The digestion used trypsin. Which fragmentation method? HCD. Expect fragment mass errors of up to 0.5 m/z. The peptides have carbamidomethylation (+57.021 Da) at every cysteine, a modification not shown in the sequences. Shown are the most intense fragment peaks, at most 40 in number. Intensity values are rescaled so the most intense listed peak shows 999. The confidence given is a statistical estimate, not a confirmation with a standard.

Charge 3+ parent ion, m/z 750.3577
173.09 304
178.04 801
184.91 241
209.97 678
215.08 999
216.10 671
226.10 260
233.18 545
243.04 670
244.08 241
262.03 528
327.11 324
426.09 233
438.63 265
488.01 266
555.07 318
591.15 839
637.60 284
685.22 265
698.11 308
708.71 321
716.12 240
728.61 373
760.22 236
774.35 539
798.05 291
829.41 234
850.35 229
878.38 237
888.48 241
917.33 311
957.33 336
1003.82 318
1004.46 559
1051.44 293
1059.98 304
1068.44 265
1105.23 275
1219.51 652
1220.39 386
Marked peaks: 262.03 y2 +DK, 591.15 y5 +SLE, 438.63 y7^2+ +FH, 1004.46 y8 +E, 1219.51 y10 +SQ, 774.35 y13^2+ +SKL, 555.07 y14^3+ +N[Deamidated], 1003.82 y17^2+ +SQE, 1068.44 y18^2+ +E, 243.04 b2 +IE, 917.33 b8, 685.22 b6-NH3, 215.08 a2, 1220.39 y10 isotope
Matches:
#1 IESQEN[Deamidated]SKLSQEFHSLEDK [favoured]
#2 IESQ[Deamidated]ENSKLSQEFHSLEDK [outside chance]
Observed mass: 2248.051 Da